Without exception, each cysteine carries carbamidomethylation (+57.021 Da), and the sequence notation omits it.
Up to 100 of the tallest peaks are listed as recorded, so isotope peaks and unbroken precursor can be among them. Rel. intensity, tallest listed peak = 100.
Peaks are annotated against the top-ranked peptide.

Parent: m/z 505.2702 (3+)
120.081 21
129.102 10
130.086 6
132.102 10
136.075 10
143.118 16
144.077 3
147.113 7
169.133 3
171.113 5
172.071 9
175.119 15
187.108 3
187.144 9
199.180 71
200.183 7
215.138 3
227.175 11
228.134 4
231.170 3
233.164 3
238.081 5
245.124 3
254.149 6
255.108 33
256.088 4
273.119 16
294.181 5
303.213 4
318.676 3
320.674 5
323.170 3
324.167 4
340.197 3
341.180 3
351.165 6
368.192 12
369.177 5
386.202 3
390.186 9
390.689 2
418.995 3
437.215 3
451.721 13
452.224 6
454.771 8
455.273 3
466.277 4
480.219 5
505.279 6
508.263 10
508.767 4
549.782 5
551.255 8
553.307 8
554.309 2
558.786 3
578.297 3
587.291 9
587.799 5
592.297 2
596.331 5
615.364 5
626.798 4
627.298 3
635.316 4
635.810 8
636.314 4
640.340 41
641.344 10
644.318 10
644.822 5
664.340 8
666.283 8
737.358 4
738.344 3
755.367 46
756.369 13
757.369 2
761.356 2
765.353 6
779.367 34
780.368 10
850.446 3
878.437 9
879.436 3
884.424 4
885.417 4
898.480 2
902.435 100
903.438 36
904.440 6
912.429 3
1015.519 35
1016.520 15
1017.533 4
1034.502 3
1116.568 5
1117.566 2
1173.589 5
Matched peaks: 175.12 -> y1 +R, 303.21 -> y2 +K, 466.28 -> y3 +Y, 553.31 -> y4 +S, 640.34 -> y5 +S, 320.67 -> y5(2+), 755.37 -> y6 +D, 902.44 -> y7 +F, 451.72 -> y7(2+), 1015.52 -> y8 +I, 508.26 -> y8(2+), 1116.57 -> y9 +T, 558.79 -> y9(2+), 1173.59 -> y10 +G, 587.29 -> y10(2+), 644.32 -> y11(2+) +N, 227.18 -> b2 +LI, 737.36 -> y6-18, 738.34 -> y6-17, 369.18 -> y6-18(2+), 884.42 -> y7-18, 549.78 -> y9-18(2+), 578.30 -> y10-18(2+), 635.32 -> y11-18(2+), 635.81 -> y11-17(2+), 199.18 -> a2, 144.08 -> internal NG-28, 172.07 -> internal NG, 187.14 -> internal TI-28, 215.14 -> internal TI, 228.13 -> internal IN, 255.11 -> internal NGT-18, 273.12 -> internal NGT, 386.20 -> internal INGT, 120.08 -> imm(F), 136.08 -> imm(Y), 200.18 -> a2+i, 452.22 -> y7(2+)+i, 508.77 -> y8(2+)+i, 554.31 -> y4+i, 587.80 -> y10(2+)+i, 636.31 -> y11-17(2+)+i, 641.34 -> y5+i, 644.82 -> y11(2+)+i, 756.37 -> y6+i, 757.37 -> y6+2i, 903.44 -> y7+i, 904.44 -> y7+2i, 1016.52 -> y8+i, 1017.53 -> y8+2i, 1117.57 -> y9+i
Top hit: LINGTIFDSSYKR [99%]
Modified residues: none
Calculated mass: 1512.7936 Da
Intensity explained: 70%
Bonds covered: 11 of 12
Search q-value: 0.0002
Protein match: Peptidyl-prolyl cis-trans isomerase (PBR_0550, D8DZT5)
Protein positions: 210-222
Observed mass: 1512.789 Da

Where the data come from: Derived from Segatella baroniae B14. Digestion: trypsin. Spectra were acquired by HCD fragmentation; the instrument was Q Exactive HF.